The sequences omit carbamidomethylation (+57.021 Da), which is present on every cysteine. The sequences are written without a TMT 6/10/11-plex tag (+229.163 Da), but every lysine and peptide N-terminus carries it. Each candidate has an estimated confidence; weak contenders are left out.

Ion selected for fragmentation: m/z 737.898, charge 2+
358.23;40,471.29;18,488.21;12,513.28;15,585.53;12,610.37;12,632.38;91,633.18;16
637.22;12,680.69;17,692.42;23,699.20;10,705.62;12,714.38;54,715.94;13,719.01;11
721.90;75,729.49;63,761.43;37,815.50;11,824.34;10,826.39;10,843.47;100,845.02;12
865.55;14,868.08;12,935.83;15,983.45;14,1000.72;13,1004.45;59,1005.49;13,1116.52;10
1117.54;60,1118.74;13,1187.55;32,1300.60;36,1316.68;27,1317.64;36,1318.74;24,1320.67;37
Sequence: QLNEELCALR
Estimated probability: 0.99
Molecular formula: C59[13C]4H108N17[15N]O20S | Intensity explained: 53% | Backbone bonds with an ion: 8 of 9 | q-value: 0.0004 | Protein match: Protein WWC3 (WWC3, Q9ULE0) | Residues: 1106-1115 | Observed mass: 1473.781 Da
Peak annotations: y(5) 632.38 | y(6) 761.43 | y(8) 1004.45 | y(9) 1117.54 | b(1) 358.23 | b(2) 471.29 | b(3) 585.53 | b(4) 714.38 | b(5) 843.47 | b(7) 1116.52 | b(8) 1187.55 | b(9) 1300.60 | b(5)-NH3 826.39 | y(5) iso1 633.18 | y(8) iso1 1005.49

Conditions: The sample was taken from Homo sapiens. Sample details: fraction: 17. Proteins were proteolysed with trypsin. Mass spectrometer Orbitrap Fusion Lumos, fragmentation CID. Fragment masses are of low resolution, good to about 0.5 m/z.